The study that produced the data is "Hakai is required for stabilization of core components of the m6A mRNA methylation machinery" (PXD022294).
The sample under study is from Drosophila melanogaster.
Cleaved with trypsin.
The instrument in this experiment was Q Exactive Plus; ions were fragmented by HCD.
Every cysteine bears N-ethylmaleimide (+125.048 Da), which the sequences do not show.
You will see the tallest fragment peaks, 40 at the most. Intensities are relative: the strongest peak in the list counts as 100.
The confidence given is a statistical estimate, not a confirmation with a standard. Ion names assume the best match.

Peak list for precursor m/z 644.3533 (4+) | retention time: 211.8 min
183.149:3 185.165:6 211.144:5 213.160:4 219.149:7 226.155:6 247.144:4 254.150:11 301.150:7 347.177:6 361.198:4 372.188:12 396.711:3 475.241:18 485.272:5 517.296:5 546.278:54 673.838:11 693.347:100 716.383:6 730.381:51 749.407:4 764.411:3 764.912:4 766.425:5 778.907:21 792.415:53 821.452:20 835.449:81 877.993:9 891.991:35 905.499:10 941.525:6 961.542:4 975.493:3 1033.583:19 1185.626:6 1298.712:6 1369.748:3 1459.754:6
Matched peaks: y2 at 361.198, y3 at 475.241, y4 at 546.278, y5 at 693.347, y5++ at 347.177, y6 at 792.415, y6++ at 396.711, y7 at 905.499, b3 at 301.150, b4 at 372.188, b5 at 485.272, b12++ at 673.838, b13 at 1459.754, b13++ at 730.381, b14++ at 778.907, b15++ at 835.449, b16++ at 891.991, b17++ at 941.525, internal LP-CO at 183.149, internal IV-CO at 185.165, internal LP at 211.144, internal IV at 213.160, internal VF-CO at 219.149, internal VF at 247.144
Interpretation: TAQAIKDFGREELPLIVFANWR
Reliability: 99%
Lower-ranked matches: none close
PTMs: none; Monoisotopic mass: 2573.3754 Da; Error: +3.4 ppm; Bonds covered: 12 of 21; Species: Drosophila melanogaster